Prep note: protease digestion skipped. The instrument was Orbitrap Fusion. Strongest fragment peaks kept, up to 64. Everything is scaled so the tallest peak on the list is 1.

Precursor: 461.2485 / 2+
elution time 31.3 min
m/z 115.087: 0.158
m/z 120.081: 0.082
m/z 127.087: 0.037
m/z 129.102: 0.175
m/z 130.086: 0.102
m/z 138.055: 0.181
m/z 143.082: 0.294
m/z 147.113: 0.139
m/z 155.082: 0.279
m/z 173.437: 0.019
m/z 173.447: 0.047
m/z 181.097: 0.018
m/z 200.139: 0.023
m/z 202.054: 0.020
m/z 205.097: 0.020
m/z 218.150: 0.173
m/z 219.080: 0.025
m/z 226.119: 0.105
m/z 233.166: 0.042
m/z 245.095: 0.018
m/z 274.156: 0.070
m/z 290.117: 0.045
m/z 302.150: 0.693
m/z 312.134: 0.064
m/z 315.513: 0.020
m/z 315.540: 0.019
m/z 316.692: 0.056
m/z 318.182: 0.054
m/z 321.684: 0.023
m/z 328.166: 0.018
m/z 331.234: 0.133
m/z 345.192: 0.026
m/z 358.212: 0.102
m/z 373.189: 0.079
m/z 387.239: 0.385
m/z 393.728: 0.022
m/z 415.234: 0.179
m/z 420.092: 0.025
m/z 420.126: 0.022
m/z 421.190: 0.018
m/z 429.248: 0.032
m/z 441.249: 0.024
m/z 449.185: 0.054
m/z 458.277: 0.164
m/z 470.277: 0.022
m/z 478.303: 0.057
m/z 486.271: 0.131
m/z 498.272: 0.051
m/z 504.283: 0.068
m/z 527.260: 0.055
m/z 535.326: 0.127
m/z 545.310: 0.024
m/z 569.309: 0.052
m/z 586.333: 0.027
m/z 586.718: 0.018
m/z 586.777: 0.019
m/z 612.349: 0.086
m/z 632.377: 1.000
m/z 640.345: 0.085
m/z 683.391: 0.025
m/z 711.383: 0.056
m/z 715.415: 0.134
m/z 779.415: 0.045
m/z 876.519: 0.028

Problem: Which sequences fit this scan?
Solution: AAM[+15.9949]PGFIAK (99%)

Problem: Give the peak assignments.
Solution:
a2	115.087
imm F	120.081
y1-H2O	129.102
y1-NH3	130.086
b2	143.082
y1	147.113
y2-H2O	200.139
y2	218.150
b3-CH4SO	226.119
b3	290.117
PGF internal	302.150
y6^2	316.692
GFI internal	318.182
y3	331.234
PGFI internal	415.234
precursor-CH4SO^2	429.248
M[+15.9949]PGF internal	449.185
y4	478.303
PGFIA internal	486.271
b6-CH4SO	527.260
y5	535.326
y6	632.377
b7-CH4SO	640.345
b8-CH4SO	711.383
y7-CH4SO	715.415
y7	779.415

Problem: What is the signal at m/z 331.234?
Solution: What appears at m/z 331.234 is y3, namely the last 3 residues (IAK), charge 1+.

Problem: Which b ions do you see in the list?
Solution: b2 and b3.